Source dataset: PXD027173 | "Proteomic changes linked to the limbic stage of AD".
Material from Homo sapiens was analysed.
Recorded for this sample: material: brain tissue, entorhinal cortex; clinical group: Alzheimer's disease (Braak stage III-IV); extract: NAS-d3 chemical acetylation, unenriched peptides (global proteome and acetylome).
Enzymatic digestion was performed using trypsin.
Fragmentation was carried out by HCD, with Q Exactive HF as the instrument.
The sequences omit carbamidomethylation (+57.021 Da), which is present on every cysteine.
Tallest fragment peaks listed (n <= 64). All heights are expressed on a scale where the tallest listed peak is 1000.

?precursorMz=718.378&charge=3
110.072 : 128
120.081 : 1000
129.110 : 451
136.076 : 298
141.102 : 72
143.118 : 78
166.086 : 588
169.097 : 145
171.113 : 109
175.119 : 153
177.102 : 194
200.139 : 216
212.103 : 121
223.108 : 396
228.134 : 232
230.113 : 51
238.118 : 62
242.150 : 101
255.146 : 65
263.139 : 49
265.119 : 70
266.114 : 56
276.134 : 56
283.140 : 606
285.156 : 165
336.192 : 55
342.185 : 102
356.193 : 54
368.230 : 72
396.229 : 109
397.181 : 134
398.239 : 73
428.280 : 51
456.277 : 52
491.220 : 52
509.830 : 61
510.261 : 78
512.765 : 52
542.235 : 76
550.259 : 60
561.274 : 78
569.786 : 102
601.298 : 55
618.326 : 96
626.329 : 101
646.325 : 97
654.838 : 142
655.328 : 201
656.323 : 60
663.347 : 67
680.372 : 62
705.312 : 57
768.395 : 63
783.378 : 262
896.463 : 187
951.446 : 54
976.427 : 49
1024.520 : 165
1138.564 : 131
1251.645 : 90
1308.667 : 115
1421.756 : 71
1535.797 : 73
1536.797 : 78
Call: FQEHLQLQNLGINPANIGF - near certain
Modified residues: none
Molecular formula: C98H149N27O28
Calculated mass: 2152.1065 Da
Matched intensity: 71%
Protein match: Clathrin heavy chain 1 (CLTC, Q00610)
Residues: 9-27
Organism: Homo sapiens
Precursor neutral mass: 2152.112 Da
Order not fixed by the main ion series: F1-Q2, E3-H4, L5-Q6, P14-N16
Peak labels:
ion	m/z
y1	166.086
y2	223.108
y3	336.192
y6	618.326
b2	276.134
b4	542.235
b6	783.378
b7	896.463
b8	1024.520
b8++	512.765
b9	1138.564
b9++	569.786
b10	1251.645
b10++	626.329
b11	1308.667
b11++	654.838
b12	1421.756
b13	1535.797
b13++	768.395
y6-NH3	601.298
b9-NH3++	561.274
b11-NH3++	646.325
PA-CO internal	141.102
LG-CO internal	143.118
PA internal	169.097
LG internal	171.113
NL-CO internal	200.139
NP internal	212.103
NL internal	228.134
LQ internal	242.150
NPA internal	283.140
NLG internal	285.156
LQN internal	356.193
NPAN internal	397.181
NLGI internal	398.239
imm(H)	110.072
imm(F)	120.081
b13 isotope	1536.797